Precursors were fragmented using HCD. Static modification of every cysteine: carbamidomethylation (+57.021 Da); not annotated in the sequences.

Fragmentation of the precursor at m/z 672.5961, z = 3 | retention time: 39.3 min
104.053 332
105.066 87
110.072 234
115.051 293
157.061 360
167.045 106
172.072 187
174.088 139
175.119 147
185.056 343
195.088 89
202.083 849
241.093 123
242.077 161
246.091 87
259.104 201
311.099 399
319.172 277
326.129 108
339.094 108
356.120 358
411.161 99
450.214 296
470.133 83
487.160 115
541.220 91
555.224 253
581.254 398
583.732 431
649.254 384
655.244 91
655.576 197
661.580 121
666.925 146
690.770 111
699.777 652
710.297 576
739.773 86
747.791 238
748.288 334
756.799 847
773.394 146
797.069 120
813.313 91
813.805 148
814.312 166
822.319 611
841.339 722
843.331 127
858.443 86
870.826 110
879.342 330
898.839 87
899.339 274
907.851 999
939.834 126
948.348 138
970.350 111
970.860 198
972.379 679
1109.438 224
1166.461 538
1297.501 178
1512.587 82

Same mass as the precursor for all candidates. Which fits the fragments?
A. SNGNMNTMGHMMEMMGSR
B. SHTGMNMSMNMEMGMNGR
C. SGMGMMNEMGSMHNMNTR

A (SNGNMNTMGHMMEMMGSR). In terms of matched b and y ions, the counts are 21 for A, 1 for B and 2 for C.

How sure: firm
Marked peaks:
ion	m/z
y1	175.12
y3	319.17
y4	450.21
y5	581.25
y6	710.30
y7	841.34
y8	972.38
y9	1109.44
y9²⁺	555.22
y10	1166.46
y10²⁺	583.73
y11	1297.50
y11²⁺	649.25
y12²⁺	699.78
y13	1512.59
y13²⁺	756.80
y14²⁺	822.32
y15²⁺	879.34
y16²⁺	907.85
b2	202.08
b3	259.10
y12-H2O²⁺	690.77
y13-H2O²⁺	747.79
y13-NH3²⁺	748.29
y14-H2O²⁺	813.31
y14-NH3²⁺	813.81
y15-NH3²⁺	870.83
y16-H2O²⁺	898.84
y16-NH3²⁺	899.34
b2-NH3	185.06
b3-H2O	241.09
b3-NH3	242.08
b4-NH3	356.12
b5-NH3	487.16
a2	174.09
p-NH3³⁺	666.93
internal-NG	172.07
internal-GH	195.09
internal-NM	246.09
internal-MGH	326.13
M immonium	104.05
H immonium	110.07
y14-NH3²⁺ 13C	814.31